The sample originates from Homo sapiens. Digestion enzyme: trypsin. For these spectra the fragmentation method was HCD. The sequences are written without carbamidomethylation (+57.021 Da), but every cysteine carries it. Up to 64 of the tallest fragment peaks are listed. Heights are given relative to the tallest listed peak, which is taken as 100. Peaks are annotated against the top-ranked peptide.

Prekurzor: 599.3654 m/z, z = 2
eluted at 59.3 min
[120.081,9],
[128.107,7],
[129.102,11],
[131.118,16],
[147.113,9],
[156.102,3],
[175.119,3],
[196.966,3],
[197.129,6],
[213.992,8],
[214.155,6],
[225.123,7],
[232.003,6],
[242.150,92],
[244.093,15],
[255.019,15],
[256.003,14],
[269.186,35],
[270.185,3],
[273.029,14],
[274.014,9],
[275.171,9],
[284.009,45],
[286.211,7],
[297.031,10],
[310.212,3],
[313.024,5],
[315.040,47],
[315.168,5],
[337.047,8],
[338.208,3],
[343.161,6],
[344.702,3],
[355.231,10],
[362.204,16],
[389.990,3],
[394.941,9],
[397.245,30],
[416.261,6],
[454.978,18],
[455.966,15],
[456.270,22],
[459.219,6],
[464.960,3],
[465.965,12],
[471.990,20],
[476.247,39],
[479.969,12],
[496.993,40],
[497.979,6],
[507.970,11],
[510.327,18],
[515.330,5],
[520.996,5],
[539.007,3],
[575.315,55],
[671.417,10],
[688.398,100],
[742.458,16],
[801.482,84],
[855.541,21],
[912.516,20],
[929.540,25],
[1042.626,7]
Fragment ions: a1+ (128.107); y1-H2O+ (129.102); y1+ (147.113); b1+ (156.102); int(LQ-CO) (214.155); int(LQ) (242.150); b2+ (269.186); y3+ (275.171); y7++ (344.702); int(LQI) (355.231); y4+ (362.204); b3+ (397.245); y9-H2O++ (456.270); y5-NH3+ (459.219); y5+ (476.247); b4+ (510.327); y6+ (575.315); y7+ (688.398); y8+ (801.482); y9-NH3+ (912.516); y9+ (929.540); y10+ (1042.626)
Best candidate: [Acetyl]-ILQILVNSGAK
Match confidence: near certain
Mass error: +2.8 ppm
Share of listed intensity explained: 56%
Cleavages seen: 9 of 10
Source protein: Ankyrin repeat and death domain-containing protein 1A (ANKDD1A, Q495B1)
Protein's organism: Homo sapiens
Precursor neutral mass: 1196.716 Da
Residues the ladder does not order: G9-A10